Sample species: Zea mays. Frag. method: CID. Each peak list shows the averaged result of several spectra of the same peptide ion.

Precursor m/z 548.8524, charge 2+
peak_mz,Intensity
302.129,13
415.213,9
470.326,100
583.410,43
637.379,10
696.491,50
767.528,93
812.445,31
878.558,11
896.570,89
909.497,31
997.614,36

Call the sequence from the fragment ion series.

The precursor has m/z 548.8524 and charge 2+, which gives a neutral mass of 1095.690 Da.

y ladder, read from the C-terminal end, beginning with water plus a proton (19.018):
y 470.326: +451.308 = unidentified residues
y 583.410: +113.084 = L/I
y 696.491: +113.081 = L/I
y 767.528: +71.037 = A
y 896.570: +129.042 = E
y 997.614: +101.044 = T
Whole peptide (MH+) minus the last y ion: 99.08 = V

Combined: VTEALL[451.308 Da]. These steps give only the mass of each gap. Mass does not tell L from I, so L stands for either.

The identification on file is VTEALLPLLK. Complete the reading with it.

The gap of 451.308 is PLLK, calculated 451.316.
The peptide's calculated mass is 1095.690 Da.

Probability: 99%
Interpreted peaks: 470.33 = y4 | 767.53 = y7 | 896.57 = y8 | 696.49 = y6 | 583.41 = y5 | 997.61 = y9 | 302.13 = internal TEA | 878.56 = y8-H2O | 415.21 = internal TEAL